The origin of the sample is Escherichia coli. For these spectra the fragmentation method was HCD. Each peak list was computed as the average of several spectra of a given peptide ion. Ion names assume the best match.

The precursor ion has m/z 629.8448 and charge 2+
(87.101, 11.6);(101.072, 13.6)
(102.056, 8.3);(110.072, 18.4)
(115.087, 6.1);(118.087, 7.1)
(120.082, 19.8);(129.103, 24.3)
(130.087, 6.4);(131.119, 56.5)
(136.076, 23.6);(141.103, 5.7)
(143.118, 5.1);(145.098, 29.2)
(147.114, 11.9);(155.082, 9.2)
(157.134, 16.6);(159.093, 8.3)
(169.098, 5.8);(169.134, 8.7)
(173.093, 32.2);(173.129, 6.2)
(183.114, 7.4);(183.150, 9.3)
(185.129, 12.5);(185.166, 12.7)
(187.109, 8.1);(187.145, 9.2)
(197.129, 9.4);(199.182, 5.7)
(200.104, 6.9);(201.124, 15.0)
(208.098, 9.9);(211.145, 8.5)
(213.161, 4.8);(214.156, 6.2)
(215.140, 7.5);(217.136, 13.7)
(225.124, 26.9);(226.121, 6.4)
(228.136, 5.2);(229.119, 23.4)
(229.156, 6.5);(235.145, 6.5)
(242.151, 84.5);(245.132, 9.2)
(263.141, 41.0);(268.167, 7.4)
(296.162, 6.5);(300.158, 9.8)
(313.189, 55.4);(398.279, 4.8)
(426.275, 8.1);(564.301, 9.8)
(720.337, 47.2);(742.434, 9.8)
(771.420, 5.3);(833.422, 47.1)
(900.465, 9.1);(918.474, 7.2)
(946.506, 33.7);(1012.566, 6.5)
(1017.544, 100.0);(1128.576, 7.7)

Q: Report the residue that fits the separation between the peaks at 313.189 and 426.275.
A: With a residue mass of 113.084, leucine or isoleucine (L/I) matches the gap of 113.086.

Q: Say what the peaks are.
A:
mz,ion
118.087,y1 +V
720.337,y6
833.422,y7 +L
946.506,y8 +L
1017.544,y9 +A
242.151,b2 +LQ
313.189,b3 +A
426.275,b4 +L
1012.566,b9
229.119,y2-H2O
1128.576,y10-NH3
564.301,y10-H2O^2
225.124,b2-NH3
296.162,b3-NH3
214.156,a2
398.279,a4
157.134,internal AL-CO
185.129,internal AL
200.104,internal QA
101.072,Imm-Q
102.056,Imm-E

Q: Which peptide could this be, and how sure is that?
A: LQALLGRMEEV [0.99]